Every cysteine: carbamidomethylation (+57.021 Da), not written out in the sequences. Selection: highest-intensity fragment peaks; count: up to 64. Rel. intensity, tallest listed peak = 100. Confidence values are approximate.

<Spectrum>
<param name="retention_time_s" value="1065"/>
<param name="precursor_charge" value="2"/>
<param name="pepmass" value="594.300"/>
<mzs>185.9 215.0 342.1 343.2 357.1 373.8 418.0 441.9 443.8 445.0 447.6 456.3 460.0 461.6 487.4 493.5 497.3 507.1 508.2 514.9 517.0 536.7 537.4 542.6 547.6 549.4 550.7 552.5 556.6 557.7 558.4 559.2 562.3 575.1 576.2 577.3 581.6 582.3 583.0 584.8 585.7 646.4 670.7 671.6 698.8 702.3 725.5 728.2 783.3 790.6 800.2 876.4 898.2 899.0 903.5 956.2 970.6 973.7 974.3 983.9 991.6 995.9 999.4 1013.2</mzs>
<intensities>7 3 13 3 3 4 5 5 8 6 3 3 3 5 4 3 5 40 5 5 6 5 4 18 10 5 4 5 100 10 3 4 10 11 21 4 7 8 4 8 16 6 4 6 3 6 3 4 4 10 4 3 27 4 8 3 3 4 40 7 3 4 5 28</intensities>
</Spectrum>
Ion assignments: a2 at 185.9; y5 at 460.0; b10^2 at 507.1; y6 at 517.0; b11^2 at 556.6; b7 at 728.2; b9 at 898.2; y9 at 903.5; y10-H2O at 956.2; y10 at 974.3; b10 at 1013.2
Proposed sequence: NVAKEEGGIDVG
Estimated probability: 0.99
Next best: n/a
Molecular formula: C49H82N14O20; Intensity explained: 46%; Cleavages seen: 7 of 11; Protein: Energy-coupling factor transporter ATP-binding protein EcfA2 (C8U37_1142, A0A2T5IHF2); Measured neutral mass: 1186.585 Da; Order taken from the database: N1-V2, K4-E6, G8-I9

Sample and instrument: Sample organism: Trichococcus patagoniensis. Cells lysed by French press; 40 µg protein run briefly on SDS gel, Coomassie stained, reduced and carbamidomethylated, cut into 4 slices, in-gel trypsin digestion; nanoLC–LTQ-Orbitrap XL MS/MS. Sample conditions: strain: DSM 18806T; material: cells; treatment: growth at 0 °C; extract: French press lysate, in-gel tryptic digest; fraction: gel slice d. Proteins were subjected to digestion with trypsin. Ion dissociation was performed by CID. Low-resolution MS/MS; allow 0.5 m/z on fragment masses.